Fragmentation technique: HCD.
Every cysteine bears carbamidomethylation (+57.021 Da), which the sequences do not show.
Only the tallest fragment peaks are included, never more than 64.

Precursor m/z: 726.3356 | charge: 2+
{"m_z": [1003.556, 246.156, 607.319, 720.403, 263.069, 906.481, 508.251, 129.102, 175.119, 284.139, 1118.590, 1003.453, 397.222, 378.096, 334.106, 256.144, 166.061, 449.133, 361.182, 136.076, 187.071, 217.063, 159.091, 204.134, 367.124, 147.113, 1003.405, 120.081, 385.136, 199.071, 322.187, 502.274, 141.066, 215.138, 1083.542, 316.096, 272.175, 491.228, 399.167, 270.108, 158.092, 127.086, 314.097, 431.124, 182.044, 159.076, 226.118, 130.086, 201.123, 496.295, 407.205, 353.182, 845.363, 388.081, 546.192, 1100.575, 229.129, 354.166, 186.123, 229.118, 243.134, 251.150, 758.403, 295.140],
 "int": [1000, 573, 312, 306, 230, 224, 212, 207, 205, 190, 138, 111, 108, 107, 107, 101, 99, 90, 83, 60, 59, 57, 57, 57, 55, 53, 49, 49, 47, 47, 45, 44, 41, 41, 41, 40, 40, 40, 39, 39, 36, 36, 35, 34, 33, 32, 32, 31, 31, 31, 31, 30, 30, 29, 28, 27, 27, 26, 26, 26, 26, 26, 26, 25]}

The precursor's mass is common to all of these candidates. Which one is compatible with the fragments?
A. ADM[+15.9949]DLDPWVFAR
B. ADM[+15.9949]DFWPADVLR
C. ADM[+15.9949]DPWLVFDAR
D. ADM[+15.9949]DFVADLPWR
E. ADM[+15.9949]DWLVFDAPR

Which one? C, ADM[+15.9949]DPWLVFDAR. Matched b and y ion counts: 7 for A, 6 for B, 11 for C, 6 for D and 7 for E.

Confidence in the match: secure
Identified fragments: 246.156 y2+ | 607.319 y5+ | 720.403 y6+ | 263.069 int DM[+15.9949] | 906.481 y7+ | 508.251 y4+ | 175.119 y1+ | 284.139 int PW | 397.222 int PWL | 378.096 int DM[+15.9949]D | 334.106 b3+ | 256.144 int PW-CO | 449.133 b4+ | 361.182 y3+ | 187.071 b2+ | 159.091 imm. W | 120.081 imm. F | 385.136 b4-CH4SO+ | 502.274 y8++ | 316.096 b3-H2O+ | 491.228 y4-NH3+ | 399.167 int DPW | 270.108 b3-CH4SO+ | 158.092 y1-NH3+ | 431.124 b4-H2O+ | 159.076 a2+ | 496.295 int PWLV | 229.129 y2-NH3+